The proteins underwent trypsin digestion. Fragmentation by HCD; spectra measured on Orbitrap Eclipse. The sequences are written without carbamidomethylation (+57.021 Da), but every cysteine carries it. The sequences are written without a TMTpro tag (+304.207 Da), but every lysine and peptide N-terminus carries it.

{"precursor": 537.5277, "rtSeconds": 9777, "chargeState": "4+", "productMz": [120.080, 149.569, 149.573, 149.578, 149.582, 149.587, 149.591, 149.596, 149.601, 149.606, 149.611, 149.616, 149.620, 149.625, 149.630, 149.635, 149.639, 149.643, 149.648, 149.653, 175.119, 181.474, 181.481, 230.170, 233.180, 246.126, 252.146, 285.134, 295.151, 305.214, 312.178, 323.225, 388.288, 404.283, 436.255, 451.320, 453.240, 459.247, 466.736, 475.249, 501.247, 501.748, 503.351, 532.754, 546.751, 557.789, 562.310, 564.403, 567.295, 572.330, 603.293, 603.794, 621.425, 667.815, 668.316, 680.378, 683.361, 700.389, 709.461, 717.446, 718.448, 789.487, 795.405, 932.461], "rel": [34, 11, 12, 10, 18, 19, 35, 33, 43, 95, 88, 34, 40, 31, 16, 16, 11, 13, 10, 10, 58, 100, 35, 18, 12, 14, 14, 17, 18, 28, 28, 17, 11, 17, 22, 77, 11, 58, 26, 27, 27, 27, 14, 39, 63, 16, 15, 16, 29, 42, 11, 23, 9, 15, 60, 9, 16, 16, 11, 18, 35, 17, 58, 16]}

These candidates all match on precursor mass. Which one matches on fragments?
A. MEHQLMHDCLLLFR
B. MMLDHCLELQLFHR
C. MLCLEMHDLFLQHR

Chosen: B (MMLDHCLELQLFHR).

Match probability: 99%
Fragment ions: 120.08 -> F immonium | 175.12 -> y1 | 295.15 -> y2-NH3 | 305.21 -> intact tag | 312.18 -> y2 | 436.26 -> b1 | 459.25 -> y3 | 466.74 -> b5++ | 546.75 -> b6++ | 567.30 -> b2 | 572.33 -> y4 | 603.29 -> b7++ | 667.82 -> b8++ | 680.38 -> b3 | 683.36 -> y5-NH3 | 700.39 -> y5 | 795.41 -> b4 | 932.46 -> b5